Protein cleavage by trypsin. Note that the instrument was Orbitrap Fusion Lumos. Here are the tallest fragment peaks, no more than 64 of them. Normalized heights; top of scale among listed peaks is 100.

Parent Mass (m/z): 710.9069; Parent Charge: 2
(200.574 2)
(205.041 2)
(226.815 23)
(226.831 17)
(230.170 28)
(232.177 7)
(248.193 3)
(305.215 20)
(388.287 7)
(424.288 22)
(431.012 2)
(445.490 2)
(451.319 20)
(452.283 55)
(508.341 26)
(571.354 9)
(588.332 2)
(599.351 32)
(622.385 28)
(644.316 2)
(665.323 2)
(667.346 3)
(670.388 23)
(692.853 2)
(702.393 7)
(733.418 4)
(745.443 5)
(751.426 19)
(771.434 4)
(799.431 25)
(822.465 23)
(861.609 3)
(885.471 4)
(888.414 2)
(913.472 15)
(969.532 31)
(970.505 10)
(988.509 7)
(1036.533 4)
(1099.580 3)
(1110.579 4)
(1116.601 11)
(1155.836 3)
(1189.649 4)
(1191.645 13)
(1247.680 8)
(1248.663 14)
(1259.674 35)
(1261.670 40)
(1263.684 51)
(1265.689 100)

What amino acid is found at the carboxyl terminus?
Lysine (K).

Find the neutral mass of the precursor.
1419.799 Da, i.e. (m/z − 1.00728) × 2.

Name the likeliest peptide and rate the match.
(tmtpro)-FFAENGK(tmtpro)
Posterior probability: 99%
Other contenders: none

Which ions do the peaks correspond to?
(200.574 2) ?
(205.041 2) ?
(226.815 23) ?
(226.831 17) ?
(230.170 28) ?
(232.177 7) ?
(248.193 3) ?
(305.215 20) intact tag
(388.287 7) ?
(424.288 22) a1
(431.012 2) ?
(445.490 2) ?
(451.319 20) y1
(452.283 55) b1
(508.341 26) y2
(571.354 9) a2
(588.332 2) ?
(599.351 32) b2
(622.385 28) y3
(644.316 2) ?
(665.323 2) ?
(667.346 3) ?
(670.388 23) b3
(692.853 2) ?
(702.393 7) p-NH3^2+
(733.418 4) y4-H2O
(745.443 5) ?
(751.426 19) y4
(771.434 4) a4
(799.431 25) b4
(822.465 23) y5
(861.609 3) ?
(885.471 4) ?
(888.414 2) ?
(913.472 15) b5
(969.532 31) y6
(970.505 10) ?
(988.509 7) ?
(1036.533 4) ?
(1099.580 3) ?
(1110.579 4) ?
(1116.601 11) ?
(1155.836 3) ?
(1189.649 4) ?
(1191.645 13) ?
(1247.680 8) ?
(1248.663 14) ?
(1259.674 35) ?
(1261.670 40) ?
(1263.684 51) ?
(1265.689 100) ?